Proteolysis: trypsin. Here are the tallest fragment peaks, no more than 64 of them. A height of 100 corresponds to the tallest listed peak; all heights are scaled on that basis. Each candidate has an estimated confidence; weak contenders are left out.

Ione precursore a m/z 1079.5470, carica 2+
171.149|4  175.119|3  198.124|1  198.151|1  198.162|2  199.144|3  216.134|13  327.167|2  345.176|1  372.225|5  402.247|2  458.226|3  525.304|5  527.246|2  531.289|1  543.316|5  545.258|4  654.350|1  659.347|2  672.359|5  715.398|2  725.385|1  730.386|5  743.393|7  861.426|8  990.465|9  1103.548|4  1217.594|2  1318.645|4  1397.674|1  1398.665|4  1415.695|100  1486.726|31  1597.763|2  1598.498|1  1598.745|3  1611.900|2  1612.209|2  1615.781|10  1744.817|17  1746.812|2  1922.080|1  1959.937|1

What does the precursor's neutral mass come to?
2157.079 Da, obtained as 2 × (m/z − 1.00728).

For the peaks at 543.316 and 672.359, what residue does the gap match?
The gap amounts to 129.043; the matching residue is glutamate (E) at residue mass 129.043.

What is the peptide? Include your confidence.
  VVSKEEAPTNLEMAQENLR, probability 99%

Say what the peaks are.
ion	m/z
y12	1415.695
y13	1486.726
y15	1744.817
int(SK)	216.134
y14	1615.781
y8	990.465
y7	861.426
b7	743.393
b5	543.316
y6	730.386
b6	672.359
b5-H2O	525.304
y9	1103.548
a2	171.149
y12-NH3	1398.665
y11	1318.645
y1	175.119
b2	199.144
y14-NH3	1598.745
int(KEEA)	458.226
y5	659.347
int(SKE-H2O)	327.167
y3	402.247
a7	715.398
y10	1217.594
y14-H2O	1597.763
y17	1959.937
int(SK-H2O)	198.124
int(SKE)	345.176
y12-H2O	1397.674
b7-H2O	725.385
b6-H2O	654.350
y4	531.289

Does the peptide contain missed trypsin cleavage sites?
1, located after K4.

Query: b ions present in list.
b2, b5, b6 and b7.

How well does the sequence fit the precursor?
Against the calculated m/z of 1079.5441, the error is +2.7 ppm.